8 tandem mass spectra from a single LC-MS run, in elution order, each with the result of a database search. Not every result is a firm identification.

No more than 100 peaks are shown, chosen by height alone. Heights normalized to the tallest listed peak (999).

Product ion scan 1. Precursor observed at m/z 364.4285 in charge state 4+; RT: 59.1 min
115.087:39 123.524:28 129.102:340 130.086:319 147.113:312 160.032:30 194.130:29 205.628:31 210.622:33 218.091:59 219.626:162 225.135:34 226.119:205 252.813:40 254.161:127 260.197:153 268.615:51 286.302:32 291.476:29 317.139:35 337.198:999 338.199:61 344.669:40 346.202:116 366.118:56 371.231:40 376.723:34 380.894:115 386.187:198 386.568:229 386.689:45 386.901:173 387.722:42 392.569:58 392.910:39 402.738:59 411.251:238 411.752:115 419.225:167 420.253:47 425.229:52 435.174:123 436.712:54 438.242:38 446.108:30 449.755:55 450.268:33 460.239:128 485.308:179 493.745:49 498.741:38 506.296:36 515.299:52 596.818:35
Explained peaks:
y1-H2O: 129.10
y1-NH3: 130.09
y1: 147.11
b3²⁺: 218.09
b4-H3PO4²⁺: 219.63
internal-PQ: 226.12
internal-PR: 254.16
y2: 260.20
b4²⁺: 268.62
b5²⁺: 317.14
b3-H3PO4: 337.20
b3-H3PO4 13C: 338.20
b6-H3PO4²⁺: 346.20
y3-NH3: 371.23
b6-H2O²⁺: 386.19
b6-H2O²⁺ 13C: 386.69
y7-H3PO4²⁺: 411.25
y7-H3PO4²⁺ 13C: 411.75
y10³⁺: 425.23
b3: 435.17
b7-H3PO4²⁺: 436.71
b4-H3PO4: 438.24
y7²⁺: 460.24
y4: 485.31
Sequence: T(+79.97)PRTPRT(+79.97)PQLK
Estimated probability: 0.60
Other candidates: TPRT(+79.97)PRT(+79.97)PQLK, probability 0.30; T(+79.97)PRT(+79.97)PRTPQLK, probability 0.10
Source protein: La-related protein 1 (LARP1, Q6PKG0) | Protein's organism: Homo sapiens

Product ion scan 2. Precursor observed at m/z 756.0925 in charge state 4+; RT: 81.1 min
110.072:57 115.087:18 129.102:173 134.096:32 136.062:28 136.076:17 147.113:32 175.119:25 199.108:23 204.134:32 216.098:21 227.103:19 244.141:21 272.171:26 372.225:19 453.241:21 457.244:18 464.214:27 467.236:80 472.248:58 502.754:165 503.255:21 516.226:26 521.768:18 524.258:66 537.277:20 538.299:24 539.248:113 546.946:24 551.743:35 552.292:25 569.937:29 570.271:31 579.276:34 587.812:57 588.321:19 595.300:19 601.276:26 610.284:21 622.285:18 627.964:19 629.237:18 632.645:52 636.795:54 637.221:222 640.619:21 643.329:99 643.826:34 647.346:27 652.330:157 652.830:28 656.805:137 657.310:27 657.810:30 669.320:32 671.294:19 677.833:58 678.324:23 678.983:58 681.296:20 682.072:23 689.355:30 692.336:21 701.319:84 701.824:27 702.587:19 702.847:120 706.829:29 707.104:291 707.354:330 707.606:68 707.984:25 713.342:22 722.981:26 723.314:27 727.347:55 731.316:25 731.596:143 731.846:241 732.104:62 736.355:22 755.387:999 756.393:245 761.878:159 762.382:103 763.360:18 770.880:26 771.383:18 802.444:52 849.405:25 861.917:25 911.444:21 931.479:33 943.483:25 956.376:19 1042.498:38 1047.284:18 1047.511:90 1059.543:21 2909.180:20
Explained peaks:
immonium H: 110.07
y1-H2O: 129.10
y1: 147.11
y2: 204.13
b2: 244.14
y8-H2O²⁺: 457.24
b10-H3PO4²⁺: 467.24
b11-H3PO4²⁺: 502.75
b11-H3PO4²⁺ 13C: 503.26
b10²⁺: 516.23
y9-NH3²⁺: 521.77
b11²⁺: 551.74
b12-H3PO4²⁺: 552.29
b13-H3PO4²⁺: 587.81
b12²⁺: 601.28
b13²⁺: 636.80
y11²⁺: 643.33
y11²⁺ 13C: 643.83
b14-H3PO4²⁺: 652.33
b14-H3PO4²⁺ 13C: 652.83
y12-H3PO4²⁺: 677.83
y6: 689.36
b14²⁺: 701.32
b14²⁺ 13C: 701.82
y13-H3PO4²⁺: 713.34
parent-H3PO4⁴⁺: 731.60
parent-H3PO4⁴⁺ 13C: 731.85
parent-H3PO4⁴⁺ 13C2: 732.10
y14-H3PO4²⁺: 761.88
y14-H3PO4²⁺ 13C: 762.38
y7: 802.44
y16-H3PO4²⁺: 861.92
y17-H3PO4²⁺: 911.44
y8: 931.48
y9: 1059.54
Sequence: SRPKS(+79.97)GGSGHAVAEPAS(+79.97)PEQELDQNKGK
Estimated probability: 0.50
Other candidates: SRPKSGGS(+79.97)GHAVAEPAS(+79.97)PEQELDQNKGK, probability 0.45; S(+79.97)RPKSGGSGHAVAEPAS(+79.97)PEQELDQNKGK, probability 0.05
Source protein: Proliferation marker protein Ki-67 (MKI67, P46013) | Protein's organism: Homo sapiens

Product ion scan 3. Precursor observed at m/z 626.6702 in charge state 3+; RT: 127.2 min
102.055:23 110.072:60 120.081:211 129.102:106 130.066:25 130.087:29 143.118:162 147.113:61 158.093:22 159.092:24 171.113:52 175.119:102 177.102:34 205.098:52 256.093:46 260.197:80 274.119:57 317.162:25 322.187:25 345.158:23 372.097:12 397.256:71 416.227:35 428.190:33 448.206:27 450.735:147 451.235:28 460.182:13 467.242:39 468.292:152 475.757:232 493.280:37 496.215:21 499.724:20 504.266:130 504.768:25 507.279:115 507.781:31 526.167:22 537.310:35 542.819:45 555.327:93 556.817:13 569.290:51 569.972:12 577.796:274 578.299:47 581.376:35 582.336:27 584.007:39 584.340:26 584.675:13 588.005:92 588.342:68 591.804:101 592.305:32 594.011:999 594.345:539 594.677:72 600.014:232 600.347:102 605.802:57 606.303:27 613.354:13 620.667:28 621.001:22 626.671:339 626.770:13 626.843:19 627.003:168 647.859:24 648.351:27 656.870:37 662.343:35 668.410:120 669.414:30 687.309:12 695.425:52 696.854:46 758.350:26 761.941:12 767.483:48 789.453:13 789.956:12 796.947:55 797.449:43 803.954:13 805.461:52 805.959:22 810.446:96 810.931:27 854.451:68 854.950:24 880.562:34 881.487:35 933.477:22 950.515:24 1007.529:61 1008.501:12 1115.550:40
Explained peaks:
a2: 143.12
y1-NH3: 158.09
b2: 171.11
y1: 175.12
b8²⁺: 416.23
b9-H3PO4²⁺: 450.74
b9-H3PO4²⁺ 13C: 451.24
y4: 468.29
b9²⁺: 499.72
b10-H3PO4²⁺: 507.28
b10-H3PO4²⁺ 13C: 507.78
y5-H2O: 537.31
y5: 555.33
b11-H3PO4²⁺: 556.82
y15³⁺: 569.97
parent-H3PO4³⁺: 594.01
parent-H3PO4³⁺ 13C: 594.35
parent-H3PO4³⁺ 13C2: 594.68
b11²⁺: 605.80
b11²⁺ 13C: 606.30
b12-H3PO4²⁺: 613.35
parent-H2O³⁺: 620.67
parent-H2O³⁺ 13C: 621.00
parent³⁺: 626.67
parent³⁺ 13C: 627.00
b13-H3PO4²⁺: 656.87
b12²⁺: 662.34
y6: 668.41
y6 13C: 669.41
b13-H2O²⁺: 696.85
y14-H3PO4²⁺: 761.94
y7: 767.48
y15-H3PO4²⁺: 805.46
y15-H3PO4²⁺ 13C: 805.96
y14²⁺: 810.93
y15²⁺: 854.45
y15²⁺ 13C: 854.95
y8: 880.56
Sequence: GLSSSSRRS(+79.97)LVISPPVR
Estimated probability: 0.65
Other candidates: GLSS(+79.97)SSRRSLVISPPVR, probability 0.15; GLSSS(+79.97)SRRSLVISPPVR, probability 0.10; GLSSSS(+79.97)RRSLVISPPVR, probability 0.10
Source protein: Bridging integrator 2 (BIN2, Q9UBW5) | Protein's organism: Homo sapiens

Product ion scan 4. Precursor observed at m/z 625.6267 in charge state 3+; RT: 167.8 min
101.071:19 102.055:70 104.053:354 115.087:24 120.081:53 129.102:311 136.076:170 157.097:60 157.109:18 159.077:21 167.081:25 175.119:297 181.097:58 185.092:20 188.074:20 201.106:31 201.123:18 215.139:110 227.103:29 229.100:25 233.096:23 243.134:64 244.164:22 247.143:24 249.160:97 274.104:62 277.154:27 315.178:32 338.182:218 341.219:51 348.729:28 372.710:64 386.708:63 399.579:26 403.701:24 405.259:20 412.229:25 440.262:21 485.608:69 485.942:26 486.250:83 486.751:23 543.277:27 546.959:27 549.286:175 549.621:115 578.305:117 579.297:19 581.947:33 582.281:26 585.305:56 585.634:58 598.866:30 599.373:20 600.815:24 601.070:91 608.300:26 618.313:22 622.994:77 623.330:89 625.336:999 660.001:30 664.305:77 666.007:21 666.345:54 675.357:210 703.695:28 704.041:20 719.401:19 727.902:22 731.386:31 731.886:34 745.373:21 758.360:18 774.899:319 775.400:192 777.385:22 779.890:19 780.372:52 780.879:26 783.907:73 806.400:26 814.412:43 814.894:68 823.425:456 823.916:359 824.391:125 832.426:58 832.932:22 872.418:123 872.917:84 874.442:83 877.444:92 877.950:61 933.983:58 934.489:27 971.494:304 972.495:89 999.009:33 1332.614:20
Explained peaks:
immonium E: 102.06
immonium M: 104.05
y1-H2O: 157.11
y1: 175.12
a2: 201.11
b2: 229.10
internal-SAR: 315.18
b8-H3PO4²⁺: 403.70
internal-PSAR: 412.23
y8²⁺: 486.25
y8²⁺ 13C: 486.75
b5: 543.28
y15³⁺: 581.95
y15³⁺ 13C: 582.28
b12-H3PO4²⁺: 600.82
y5: 664.31
y13-H3PO4²⁺: 731.39
y13-H3PO4²⁺ 13C: 731.89
y14-H3PO4²⁺: 774.90
y14-H3PO4²⁺ 13C: 775.40
y6: 777.39
y13²⁺: 780.37
y13²⁺ 13C: 780.88
b8-H3PO4: 806.40
y14-H2O²⁺: 814.89
y15-H3PO4²⁺: 823.43
y15²⁺: 872.42
y15²⁺ 13C: 872.92
y7: 874.44
y8: 971.49
y8 13C: 972.50
y11: 1332.61
Sequence: MPSARPPS(+79.97)PPLSSWER
Estimated probability: 0.99
Calculated mass: 1873.8546 Da | Intensity explained: 37% | Bond coverage: 9 of 15 | Source protein: Kinesin-like protein KIF1C (KIF1C, O43896) | Protein's organism: Homo sapiens

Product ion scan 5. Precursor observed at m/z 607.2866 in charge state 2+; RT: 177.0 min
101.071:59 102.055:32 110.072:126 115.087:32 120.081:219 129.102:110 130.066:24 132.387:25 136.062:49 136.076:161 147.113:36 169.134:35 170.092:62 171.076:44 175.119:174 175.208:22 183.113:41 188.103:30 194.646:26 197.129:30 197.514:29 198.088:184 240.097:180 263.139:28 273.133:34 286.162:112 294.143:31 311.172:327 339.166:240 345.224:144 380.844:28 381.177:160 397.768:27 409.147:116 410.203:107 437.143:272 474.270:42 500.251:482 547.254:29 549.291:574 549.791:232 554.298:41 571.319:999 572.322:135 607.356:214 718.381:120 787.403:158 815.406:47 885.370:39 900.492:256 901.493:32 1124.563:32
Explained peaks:
a1: 101.07
immonium E: 102.06
immonium F: 120.08
y1: 175.12
a2: 188.10
b2-H2O: 198.09
y5²⁺: 286.16
b3-H2O: 311.17
y3: 345.22
y4: 474.27
y5-NH3: 554.30
y5: 571.32
y5 13C: 572.32
y6: 718.38
y7-H3PO4: 787.40
y7: 885.37
y8-H3PO4: 900.49
y8-H3PO4 13C: 901.49
Sequence: QSIS(+79.97)FPEGLR
Estimated probability: 0.95
Calculated mass: 1212.5540 Da | Intensity explained: 46% | Bond coverage: 6 of 9 | Source protein: FERM, ARHGEF and pleckstrin domain-containing protein 2 (FARP2, O94887) | Protein's organism: Homo sapiens

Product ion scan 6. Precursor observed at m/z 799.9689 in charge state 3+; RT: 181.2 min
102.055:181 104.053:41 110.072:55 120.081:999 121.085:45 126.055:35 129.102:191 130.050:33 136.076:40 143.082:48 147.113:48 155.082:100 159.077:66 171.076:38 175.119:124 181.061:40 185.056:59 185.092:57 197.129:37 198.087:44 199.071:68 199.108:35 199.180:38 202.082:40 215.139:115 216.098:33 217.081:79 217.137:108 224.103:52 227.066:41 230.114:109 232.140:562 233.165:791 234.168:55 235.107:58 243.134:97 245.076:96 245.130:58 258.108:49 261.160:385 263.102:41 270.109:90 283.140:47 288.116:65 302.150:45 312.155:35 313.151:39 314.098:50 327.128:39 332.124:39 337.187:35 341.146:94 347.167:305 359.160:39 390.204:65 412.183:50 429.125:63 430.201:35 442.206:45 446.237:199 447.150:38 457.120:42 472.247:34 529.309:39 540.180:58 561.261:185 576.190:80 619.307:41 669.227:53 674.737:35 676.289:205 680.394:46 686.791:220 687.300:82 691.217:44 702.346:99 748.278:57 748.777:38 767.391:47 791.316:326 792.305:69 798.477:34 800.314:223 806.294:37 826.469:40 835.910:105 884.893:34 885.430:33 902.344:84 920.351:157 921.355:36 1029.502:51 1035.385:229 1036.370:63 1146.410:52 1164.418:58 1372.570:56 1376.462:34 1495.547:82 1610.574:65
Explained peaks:
immonium E: 102.06
immonium F: 120.08
immonium F 13C: 121.09
internal-AA: 143.08
internal-SA: 159.08
y1: 175.12
internal-ES-H2O: 199.07
internal-LE-CO: 215.14
internal-ES: 217.08
internal-DE-H2O: 227.07
internal-SAA: 230.11
y2: 232.14
a2: 233.17
a2 13C: 234.17
internal-DF-CO: 235.11
internal-LE: 243.13
internal-DE: 245.08
internal-AAD: 258.11
b2: 261.16
internal-DF: 263.10
internal-ESA-H2O: 270.11
internal-ESA: 288.12
y3: 347.17
b3: 390.20
y4: 446.24
y5: 561.26
b6: 619.31
y12-H3PO4²⁺: 674.74
y6: 676.29
y13-H3PO4²⁺: 748.28
y13-H3PO4²⁺ 13C: 748.78
y7: 791.32
y8-H2O: 902.34
y8: 920.35
y8 13C: 921.36
y9: 1035.39
y10-H2O: 1146.41
y10: 1164.42
y13-H3PO4: 1495.55
y14-H3PO4: 1610.57
Sequence: FLESAAADFS(+79.97)DEDEDDDVDGR
Estimated probability: 0.99
Calculated mass: 2396.8806 Da | Intensity explained: 65% | Bond coverage: 13 of 20 | Source protein: Striatin (STRN, O43815) | Protein's organism: Homo sapiens

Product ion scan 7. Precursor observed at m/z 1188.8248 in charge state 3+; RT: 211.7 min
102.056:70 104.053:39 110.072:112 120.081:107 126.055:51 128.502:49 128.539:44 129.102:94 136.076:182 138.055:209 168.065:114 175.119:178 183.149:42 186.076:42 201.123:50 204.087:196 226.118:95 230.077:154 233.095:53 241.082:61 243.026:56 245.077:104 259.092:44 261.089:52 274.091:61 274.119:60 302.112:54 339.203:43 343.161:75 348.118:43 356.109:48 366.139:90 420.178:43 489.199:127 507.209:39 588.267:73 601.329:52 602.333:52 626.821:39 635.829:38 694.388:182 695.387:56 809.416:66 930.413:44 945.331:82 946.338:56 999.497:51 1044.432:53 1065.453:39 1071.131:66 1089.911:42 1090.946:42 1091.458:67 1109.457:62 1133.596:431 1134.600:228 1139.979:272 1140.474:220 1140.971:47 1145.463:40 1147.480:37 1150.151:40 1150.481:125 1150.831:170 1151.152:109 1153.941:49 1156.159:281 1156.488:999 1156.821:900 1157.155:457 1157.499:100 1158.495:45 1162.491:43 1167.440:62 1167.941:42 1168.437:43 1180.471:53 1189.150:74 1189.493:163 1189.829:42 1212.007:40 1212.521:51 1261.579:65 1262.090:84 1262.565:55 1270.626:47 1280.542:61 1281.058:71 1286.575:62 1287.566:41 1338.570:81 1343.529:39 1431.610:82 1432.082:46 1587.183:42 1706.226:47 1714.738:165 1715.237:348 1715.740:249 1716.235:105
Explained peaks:
immonium E: 102.06
immonium H: 110.07
immonium F: 120.08
immonium Y: 136.08
y1: 175.12
internal-NID: 343.16
y11-H2O²⁺: 626.82
y11²⁺: 635.83
y6: 694.39
y6 13C: 695.39
y7: 809.42
y16²⁺: 930.41
b7: 945.33
b7 13C: 946.34
y10: 1133.60
y10 13C: 1134.60
parent-H3PO4³⁺: 1156.16
parent-H3PO4³⁺ 13C: 1156.49
parent-H3PO4³⁺ 13C2: 1156.82
parent-H3PO4³⁺ 13C3: 1157.16
b19-H3PO4²⁺: 1167.44
b19-H3PO4²⁺ 13C: 1167.94
b19-H3PO4²⁺ 13C2: 1168.44
y22-H3PO4²⁺: 1261.58
y22-H3PO4²⁺ 13C: 1262.09
y11: 1270.63
Sequence: VDY(+79.97)SVWDHIEVS(+79.97)DDEDETHPNIDTASLFR
Estimated probability: 0.50
Other candidates: VDYS(+79.97)VWDHIEVS(+79.97)DDEDETHPNIDTASLFR, probability 0.35
Source protein: Hsp90 co-chaperone Cdc37 (CDC37, Q16543) | Protein's organism: Homo sapiens

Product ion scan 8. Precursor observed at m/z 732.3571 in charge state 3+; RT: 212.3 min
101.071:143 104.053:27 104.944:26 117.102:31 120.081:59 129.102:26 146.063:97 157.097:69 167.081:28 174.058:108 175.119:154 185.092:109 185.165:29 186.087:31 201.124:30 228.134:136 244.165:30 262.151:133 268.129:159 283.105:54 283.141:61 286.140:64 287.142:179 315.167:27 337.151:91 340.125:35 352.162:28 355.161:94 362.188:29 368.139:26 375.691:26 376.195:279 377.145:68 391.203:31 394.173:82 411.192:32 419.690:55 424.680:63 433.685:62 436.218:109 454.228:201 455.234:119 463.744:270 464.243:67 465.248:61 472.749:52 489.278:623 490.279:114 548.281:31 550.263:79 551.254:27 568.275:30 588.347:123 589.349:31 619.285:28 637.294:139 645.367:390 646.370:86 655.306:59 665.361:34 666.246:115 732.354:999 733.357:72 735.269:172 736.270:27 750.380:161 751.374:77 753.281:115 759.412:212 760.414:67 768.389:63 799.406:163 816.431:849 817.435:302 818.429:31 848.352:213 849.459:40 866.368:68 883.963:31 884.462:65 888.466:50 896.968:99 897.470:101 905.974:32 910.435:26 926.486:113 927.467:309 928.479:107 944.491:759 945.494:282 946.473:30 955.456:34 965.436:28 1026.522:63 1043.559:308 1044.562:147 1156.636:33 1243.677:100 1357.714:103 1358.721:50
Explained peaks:
immonium Q: 101.07
immonium M: 104.05
internal-GV-CO: 129.10
a1: 146.06
internal-GV: 157.10
internal-PS-H2O: 167.08
b1: 174.06
y1: 175.12
internal-PS: 185.09
internal-QG: 186.09
internal-SL: 201.12
internal-VQ: 228.13
y2: 262.15
internal-PST-H2O: 268.13
internal-PST: 286.14
b2: 287.14
internal-NSL: 315.17
y3: 376.20
y9-H2O²⁺: 463.74
y9-H2O²⁺ 13C: 464.24
y9²⁺: 472.75
y4: 489.28
y4 13C: 490.28
y5: 588.35
y5 13C: 589.35
y6: 645.37
y6 13C: 646.37
internal-PSTS(+79.97)VN: 666.25
parent³⁺: 732.35
y7: 759.41
y7 13C: 760.41
y8-NH3: 799.41
y8: 816.43
y8 13C: 817.44
y18-H3PO4²⁺: 905.97
y9-H2O: 926.49
y9-NH3: 927.47
y9: 944.49
y9 13C: 945.49
y10: 1043.56
y10 13C: 1044.56
y11: 1156.64
y12: 1243.68
y13: 1357.71
y13 13C: 1358.72
Sequence: (+42.01)-MLPSTS(+79.97)VNSLVQGNGVLNSR
Estimated probability: 0.45
Other candidates: (+42.01)-MLPS(+79.97)TSVNSLVQGNGVLNSR, probability 0.30; (+42.01)-MLPST(+79.97)SVNSLVQGNGVLNSR, probability 0.20
Source protein: Protein unc-50 homolog (UNC50, Q53HI1) | Protein's organism: Homo sapiens

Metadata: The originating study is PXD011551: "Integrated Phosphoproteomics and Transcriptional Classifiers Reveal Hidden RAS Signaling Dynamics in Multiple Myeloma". The analysed material came from Homo sapiens. Recorded for this sample: health: multiple myeloma; strain: MM.1S; extract: phosphopeptide enrichment (Fe3+-IMAC). The digestion used trypsin. Measured on Q Exactive Plus (HCD).